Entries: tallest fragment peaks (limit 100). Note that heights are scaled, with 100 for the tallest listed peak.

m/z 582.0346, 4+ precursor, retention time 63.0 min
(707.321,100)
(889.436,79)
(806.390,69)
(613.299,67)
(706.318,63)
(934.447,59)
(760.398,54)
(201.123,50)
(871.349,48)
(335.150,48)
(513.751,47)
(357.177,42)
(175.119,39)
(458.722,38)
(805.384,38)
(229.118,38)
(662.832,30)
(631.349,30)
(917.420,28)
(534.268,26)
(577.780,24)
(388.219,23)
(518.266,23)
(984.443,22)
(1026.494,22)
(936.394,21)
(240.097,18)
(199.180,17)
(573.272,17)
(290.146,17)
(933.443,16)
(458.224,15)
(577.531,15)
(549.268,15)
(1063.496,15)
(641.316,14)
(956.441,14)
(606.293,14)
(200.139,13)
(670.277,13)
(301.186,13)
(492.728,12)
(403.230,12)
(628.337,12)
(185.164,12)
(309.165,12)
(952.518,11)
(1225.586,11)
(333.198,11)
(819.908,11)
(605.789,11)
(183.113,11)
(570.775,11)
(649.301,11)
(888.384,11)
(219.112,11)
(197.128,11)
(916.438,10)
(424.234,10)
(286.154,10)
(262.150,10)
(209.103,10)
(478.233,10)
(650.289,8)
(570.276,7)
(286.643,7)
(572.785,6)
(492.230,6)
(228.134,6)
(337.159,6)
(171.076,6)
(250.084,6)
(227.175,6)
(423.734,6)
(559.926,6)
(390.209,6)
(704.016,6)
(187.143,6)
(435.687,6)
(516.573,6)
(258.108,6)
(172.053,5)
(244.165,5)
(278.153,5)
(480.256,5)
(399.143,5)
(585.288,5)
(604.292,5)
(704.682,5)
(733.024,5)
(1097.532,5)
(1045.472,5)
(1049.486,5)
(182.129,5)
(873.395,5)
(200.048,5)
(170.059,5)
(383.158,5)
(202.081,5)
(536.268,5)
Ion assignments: 889.436 = y7 | 613.299 = y11^2 | 760.398 = y6 | 871.349 = b8-NH3 | 335.150 = b6-H2O^2 | 513.751 = y8^2 | 175.119 = y1 | 662.832 = y12^2 | 631.349 = y5 | 577.780 = precursor-NH3^4 | 518.266 = y4 | 984.443 = b9-NH3 | 1026.494 = y8 | 577.531 = precursor-H2O^4 | 549.268 = y9^2 | 641.316 = b13-H2O^2 | 606.293 = b12-H2O^2 M+1 | 200.139 = NL-CO internal | 670.277 = b6-NH3 | 1225.586 = y11 | 819.908 = y15^2 | 605.789 = b12-H2O^2 | 888.384 = b8 | 262.150 = y2 | 209.103 = AH internal | 570.276 = b11-H2O^2 | 492.230 = b9-H2O^2 | 228.134 = NL internal | 337.159 = GAAH internal | 390.209 = y3 | 704.016 = y19^3 | 435.687 = b8-H2O^2 | 604.292 = y11-H2O^2 | 733.024 = y20^3 | 1097.532 = y9 | 202.081 = NS internal
Assignment: QSAER(+0.98)NSNLVGAAHEELQQSR
Probability: 0.45
Alternatives: QSAERN(+0.98)SNLVGAAHEELQQSR (confidence 0.40)
Localization is not certain.
From protein: Prelamin-A/C (Lmna, P48678)
Residues: 276-296

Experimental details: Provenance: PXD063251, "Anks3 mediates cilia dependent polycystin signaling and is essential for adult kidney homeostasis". Origin (species): Mus musculus. Experimental condition: strain: Pkd1 flox/flox; Pax8rtTA; TetOCre; material: primary kidney cell culture; extract: anti-Anks3 immunoprecipitate, 75 kDa gel band. The digestion used trypsin. The data come from Q Exactive Plus.